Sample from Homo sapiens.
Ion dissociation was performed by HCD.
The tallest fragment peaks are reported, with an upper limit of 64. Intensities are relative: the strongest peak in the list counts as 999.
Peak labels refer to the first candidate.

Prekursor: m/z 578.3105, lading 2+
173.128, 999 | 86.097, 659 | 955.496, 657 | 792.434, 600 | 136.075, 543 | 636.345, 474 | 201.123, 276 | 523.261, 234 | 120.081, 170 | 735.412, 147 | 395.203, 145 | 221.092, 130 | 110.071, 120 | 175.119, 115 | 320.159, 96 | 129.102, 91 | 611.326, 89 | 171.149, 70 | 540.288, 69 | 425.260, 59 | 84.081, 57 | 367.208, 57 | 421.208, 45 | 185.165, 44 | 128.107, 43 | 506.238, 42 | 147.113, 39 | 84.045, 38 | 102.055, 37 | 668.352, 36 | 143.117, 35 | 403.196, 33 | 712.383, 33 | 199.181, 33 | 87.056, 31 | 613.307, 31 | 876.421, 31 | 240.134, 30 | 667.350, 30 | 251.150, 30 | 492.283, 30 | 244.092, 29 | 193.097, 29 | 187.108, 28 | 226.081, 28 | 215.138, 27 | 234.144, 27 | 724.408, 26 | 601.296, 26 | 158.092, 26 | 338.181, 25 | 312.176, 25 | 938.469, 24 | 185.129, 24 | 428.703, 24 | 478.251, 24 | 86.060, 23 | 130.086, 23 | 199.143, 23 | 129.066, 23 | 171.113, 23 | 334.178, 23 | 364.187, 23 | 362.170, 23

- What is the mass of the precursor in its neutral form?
  The m/z less the proton mass (1.00728), all multiplied by 2, is 1154.606 Da.

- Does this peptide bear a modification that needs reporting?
  Negative.

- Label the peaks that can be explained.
  immonium Q-NH3 84.05
immonium L/I 86.10
immonium Y 136.08
y1-NH3 158.09
a2 173.13
y1 175.12
int. YG-CO 193.10
b2 201.12
int. YG 221.09
int. YGV 320.16
int. IYG 334.18
y2 338.18
b3 364.19
y3 395.20
b4-H2O 403.20
b4 421.21
y8^2 478.25
y4-NH3 506.24
y4 523.26
y5 636.35
y6 735.41
y7 792.43
y8-NH3 938.47
y8 955.50

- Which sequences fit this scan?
  SIYGVIQGYR
Estimated confidence: firm, 99%

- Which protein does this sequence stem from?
  Tenascin (TNC, P24821), residues 1143 to 1152.

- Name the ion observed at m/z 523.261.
  The peak at m/z 523.261 belongs to y4, i.e. the last 4 residues (QGYR), charge 1+.